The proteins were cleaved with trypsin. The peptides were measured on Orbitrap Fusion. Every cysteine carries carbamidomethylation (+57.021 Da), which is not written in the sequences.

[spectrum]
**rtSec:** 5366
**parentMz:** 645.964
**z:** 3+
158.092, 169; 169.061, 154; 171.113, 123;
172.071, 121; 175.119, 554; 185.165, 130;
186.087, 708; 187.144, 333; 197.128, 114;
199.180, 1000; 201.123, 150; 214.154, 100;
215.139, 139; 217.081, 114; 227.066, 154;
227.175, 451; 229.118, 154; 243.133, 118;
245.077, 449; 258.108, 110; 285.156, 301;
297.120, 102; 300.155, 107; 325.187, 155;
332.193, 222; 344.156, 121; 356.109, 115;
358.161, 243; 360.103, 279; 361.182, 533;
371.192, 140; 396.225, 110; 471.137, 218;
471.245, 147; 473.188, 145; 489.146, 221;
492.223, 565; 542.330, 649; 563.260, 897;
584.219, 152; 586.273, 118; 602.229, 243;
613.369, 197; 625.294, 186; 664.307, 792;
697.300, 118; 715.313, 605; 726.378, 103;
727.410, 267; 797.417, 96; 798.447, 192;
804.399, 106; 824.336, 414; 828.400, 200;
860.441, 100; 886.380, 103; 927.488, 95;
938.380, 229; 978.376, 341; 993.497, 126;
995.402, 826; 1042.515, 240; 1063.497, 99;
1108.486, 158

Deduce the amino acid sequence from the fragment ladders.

Precursor m/z 645.964, charge 3+, neutral mass 1934.870 Da.

We read the y series from the C-terminus, starting from water plus a proton (19.018):
y1 175.119: +156.101 = R
y(n) 361.182: +186.063 = a gap that could be W, or A + D, or E + G
y(n) 492.223: +131.041 = M
y(n) 563.260: +71.037 = A
y(n) 664.307: +101.047 = T
y(n) 824.336: +160.029 = C(+57.02)
y(n) 938.380: +114.044 = N
y(n) 995.402: +57.022 = G
y(n) 1108.486: +113.084 = L/I
Spacing between the final y ion and MH+: 827.39 = a stretch that the mass alone does not identify

In the b series, reading runs from the N-terminus and begins at a proton (1.007):
b2 227.175: +226.168 = a mass that would fit L/I + L/I
b4 471.245: +244.070 = a gap that could be D + E, or M(+15.99) + P
b6 715.313: +244.068 = a gap that could be D + E
b7 828.400: +113.087 = L/I

From these steps alone: {226.168}{244.070}{244.068}LLGNCTAM{186.063}R. L stands for leucine or isoleucine, which have the same mass.

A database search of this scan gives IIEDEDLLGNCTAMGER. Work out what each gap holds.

226.168 = II (calculated 226.168)
244.070 = ED (calculated 244.070)
244.068 = ED (calculated 244.070)
186.063 = GE (calculated 186.064)
The whole peptide comes to 1934.871 Da, against 1934.870 measured.

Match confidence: 0.99
Assignments: y1-NH3 = 158.092; int(LG) = 171.113; int(GN) = 172.071; y1 = 175.119; a2 = 199.180; int(DL-CO) = 201.123; int(IE-CO) = 215.139; int(ED-CO) = 217.081; int(ED-H2O) = 227.066; b2 = 227.175; int(DL) = 229.118; int(IE) = 243.133; int(ED) = 245.077; y3-NH3 = 344.156; int(IED) = 358.161; int(DED) = 360.103; y3 = 361.182; b4 = 471.245; int(DEDL) = 473.188; int(EDED) = 489.146; y4 = 492.223; y5 = 563.260; y6 = 664.307; b6-H2O = 697.300; b6 = 715.313; y7 = 824.336; b7 = 828.400; y8 = 938.380; y9-NH3 = 978.376; y9 = 995.402; y10 = 1108.486
Probable second peptide in the scan: ANVAADIAAVDEANAPINAK (3+), giving b2 = 186.087; b3 = 285.156; y3 = 332.193; y5 = 542.330; y6 = 613.369; b8 = 726.378; y7 = 727.410; b9 = 797.417; y8 = 798.447; y9 = 927.488; y10 = 1042.515